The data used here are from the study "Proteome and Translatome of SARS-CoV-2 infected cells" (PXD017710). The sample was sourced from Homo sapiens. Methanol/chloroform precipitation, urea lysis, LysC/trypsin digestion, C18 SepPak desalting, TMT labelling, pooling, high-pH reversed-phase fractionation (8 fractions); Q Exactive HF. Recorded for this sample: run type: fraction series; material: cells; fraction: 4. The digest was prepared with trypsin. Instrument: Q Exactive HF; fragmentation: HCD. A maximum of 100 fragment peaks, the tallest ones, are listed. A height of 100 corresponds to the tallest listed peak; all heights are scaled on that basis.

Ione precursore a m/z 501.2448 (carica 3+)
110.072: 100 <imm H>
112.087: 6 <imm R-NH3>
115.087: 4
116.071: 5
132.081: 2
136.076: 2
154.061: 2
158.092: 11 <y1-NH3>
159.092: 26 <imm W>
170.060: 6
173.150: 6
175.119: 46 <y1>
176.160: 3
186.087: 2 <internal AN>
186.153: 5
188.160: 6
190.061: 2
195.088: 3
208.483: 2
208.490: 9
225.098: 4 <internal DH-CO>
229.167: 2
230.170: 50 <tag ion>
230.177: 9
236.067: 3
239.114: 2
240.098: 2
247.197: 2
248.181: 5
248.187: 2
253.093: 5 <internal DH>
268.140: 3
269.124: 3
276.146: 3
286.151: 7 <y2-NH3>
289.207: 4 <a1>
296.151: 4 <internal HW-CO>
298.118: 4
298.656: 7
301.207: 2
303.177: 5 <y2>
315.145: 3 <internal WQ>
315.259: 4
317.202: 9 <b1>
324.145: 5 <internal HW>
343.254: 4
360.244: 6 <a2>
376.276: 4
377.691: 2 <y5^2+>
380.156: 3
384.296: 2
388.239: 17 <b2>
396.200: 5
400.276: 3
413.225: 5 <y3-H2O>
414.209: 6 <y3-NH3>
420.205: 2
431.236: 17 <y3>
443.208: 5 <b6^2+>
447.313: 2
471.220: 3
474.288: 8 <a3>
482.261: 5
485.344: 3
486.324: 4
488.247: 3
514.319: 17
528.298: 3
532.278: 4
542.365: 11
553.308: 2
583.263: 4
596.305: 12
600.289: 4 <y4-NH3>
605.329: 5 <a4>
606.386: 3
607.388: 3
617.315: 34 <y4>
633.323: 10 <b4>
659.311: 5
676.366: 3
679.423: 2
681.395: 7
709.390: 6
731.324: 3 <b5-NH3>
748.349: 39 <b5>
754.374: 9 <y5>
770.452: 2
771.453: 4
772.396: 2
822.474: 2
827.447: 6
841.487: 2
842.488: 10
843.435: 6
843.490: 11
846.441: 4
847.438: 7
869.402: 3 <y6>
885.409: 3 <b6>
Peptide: (tmt)-SANMDHWQQR (confident, 99%)
Molecular formula: C60[13C]4H97N20[15N]O19S
Calculated mass: 1500.7095 Da
Error: +2.1 ppm
Bond coverage: 8 of 9
Taxon: Homo sapiens
Neutral mass: 1500.713 Da